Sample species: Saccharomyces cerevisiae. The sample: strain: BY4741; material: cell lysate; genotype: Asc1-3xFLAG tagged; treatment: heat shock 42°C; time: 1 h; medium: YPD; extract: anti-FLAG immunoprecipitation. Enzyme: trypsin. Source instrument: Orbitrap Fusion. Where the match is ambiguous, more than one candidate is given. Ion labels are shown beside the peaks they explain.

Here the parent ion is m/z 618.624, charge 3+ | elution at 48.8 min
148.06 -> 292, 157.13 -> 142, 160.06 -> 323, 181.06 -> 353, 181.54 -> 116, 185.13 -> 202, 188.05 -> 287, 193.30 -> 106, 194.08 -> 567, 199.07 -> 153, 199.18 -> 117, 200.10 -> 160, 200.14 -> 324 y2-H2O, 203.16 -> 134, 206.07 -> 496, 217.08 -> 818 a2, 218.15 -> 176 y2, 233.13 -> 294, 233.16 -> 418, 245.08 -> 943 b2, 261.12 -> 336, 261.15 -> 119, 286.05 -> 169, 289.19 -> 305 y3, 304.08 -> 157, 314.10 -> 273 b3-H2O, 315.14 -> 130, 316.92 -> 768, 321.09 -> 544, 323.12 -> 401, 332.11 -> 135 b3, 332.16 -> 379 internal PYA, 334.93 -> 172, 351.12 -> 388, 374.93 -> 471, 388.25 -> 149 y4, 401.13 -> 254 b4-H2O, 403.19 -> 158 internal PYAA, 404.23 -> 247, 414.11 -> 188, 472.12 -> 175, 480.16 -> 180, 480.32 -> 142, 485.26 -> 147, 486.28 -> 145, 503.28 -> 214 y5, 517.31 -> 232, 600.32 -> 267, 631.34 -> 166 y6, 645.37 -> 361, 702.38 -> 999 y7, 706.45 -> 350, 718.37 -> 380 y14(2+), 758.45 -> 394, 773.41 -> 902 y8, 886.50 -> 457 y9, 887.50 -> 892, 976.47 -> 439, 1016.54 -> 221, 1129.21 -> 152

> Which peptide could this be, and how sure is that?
{"DESSPYAAM[+15.9949]LAAQDVAAK": "confident, 98%"}

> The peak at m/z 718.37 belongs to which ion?
The ion at m/z 718.37 is y14(2+), corresponding to the last 14 residues (PYAAMLAAQDVAAK), charge 2+.